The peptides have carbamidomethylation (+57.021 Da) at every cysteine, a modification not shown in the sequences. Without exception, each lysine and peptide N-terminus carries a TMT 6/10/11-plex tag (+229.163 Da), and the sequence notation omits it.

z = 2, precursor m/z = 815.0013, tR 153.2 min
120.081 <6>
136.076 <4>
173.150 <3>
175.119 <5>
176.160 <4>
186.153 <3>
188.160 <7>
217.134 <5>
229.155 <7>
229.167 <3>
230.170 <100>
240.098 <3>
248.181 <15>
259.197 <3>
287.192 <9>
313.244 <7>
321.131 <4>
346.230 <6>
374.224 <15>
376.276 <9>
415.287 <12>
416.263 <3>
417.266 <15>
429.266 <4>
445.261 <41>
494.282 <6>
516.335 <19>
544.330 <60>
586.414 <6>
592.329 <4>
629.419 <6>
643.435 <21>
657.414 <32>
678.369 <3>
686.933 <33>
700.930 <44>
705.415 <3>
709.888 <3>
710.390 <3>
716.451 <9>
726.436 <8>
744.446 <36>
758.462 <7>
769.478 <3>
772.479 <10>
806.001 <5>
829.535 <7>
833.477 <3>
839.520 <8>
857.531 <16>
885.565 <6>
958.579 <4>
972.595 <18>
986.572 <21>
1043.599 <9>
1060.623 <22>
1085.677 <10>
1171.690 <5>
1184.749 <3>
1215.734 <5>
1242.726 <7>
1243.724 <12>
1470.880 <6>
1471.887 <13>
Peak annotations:
ion	m/z
y(2)	229.155
cleaved tag	230.170
a(1)	259.197
b(1)	287.192
a(2)	346.230
b(2)	374.224
int. GK	415.287
a(3)	417.266
b(3)	445.261
a(4)	516.335
b(4)	544.330
y(3)	586.414
a(5)	629.419
y(4)	643.435
b(5)	657.414
b(10)++	700.930
a(6)	716.451
b(6)-H2O	726.436
b(6)	744.446
y(5)	772.479
precursor-H2O++	806.001
a(7)	829.535
b(7)-H2O	839.520
b(7)	857.531
y(6)	885.565
a(8)	958.579
y(7)	972.595
b(8)	986.572
b(9)	1043.599
y(8)	1085.677
y(9)	1184.749
Proposed sequence: GSAVISLEGKPL - 0.99
Modifications: only the fixed ones
Formula: C68[13C]8H131N15[15N]2O21
Monoisotopic mass: 1627.9915 Da
Explained intensity: 72%
From protein: Cofilin-1 (CFL1, P23528)
Measured neutral mass: 1627.988 Da
Stretches of unproven order: P11-L12

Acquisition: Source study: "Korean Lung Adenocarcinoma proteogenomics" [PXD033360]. The specimen is from Homo sapiens. Sample conditions: material: lung tissue; clinical group: never-smoker lung adenocarcinoma without EGFR or ALK alteration; extract: tryptic peptides, high-pH reversed-phase fraction, global proteome; fraction: 7. The digest was prepared with trypsin. The instrument in this experiment was Q Exactive; ions were fragmented by HCD.